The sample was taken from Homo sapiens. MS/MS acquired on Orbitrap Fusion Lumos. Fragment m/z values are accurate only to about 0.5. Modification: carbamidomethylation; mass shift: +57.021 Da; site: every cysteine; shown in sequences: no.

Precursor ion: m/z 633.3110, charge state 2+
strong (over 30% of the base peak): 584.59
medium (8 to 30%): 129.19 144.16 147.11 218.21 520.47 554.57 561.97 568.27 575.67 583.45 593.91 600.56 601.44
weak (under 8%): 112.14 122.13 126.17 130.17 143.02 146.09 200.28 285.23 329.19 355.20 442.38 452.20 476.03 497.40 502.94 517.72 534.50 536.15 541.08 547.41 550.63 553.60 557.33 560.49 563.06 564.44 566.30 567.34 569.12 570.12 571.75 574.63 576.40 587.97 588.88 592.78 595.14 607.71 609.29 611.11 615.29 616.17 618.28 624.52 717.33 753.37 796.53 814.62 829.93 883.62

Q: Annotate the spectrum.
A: 147.11 y1; 218.21 y2; 285.23 b2; 717.33 b5; 129.19 y1-H2O; 618.28 y6-H3PO4; 883.62 y8-H3PO4; 520.47 y9-H3PO4²⁺; 584.59 precursor-H3PO4²⁺

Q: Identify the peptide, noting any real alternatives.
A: QRQHS(ph)IFAAK, near certain

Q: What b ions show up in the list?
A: b2 and b5.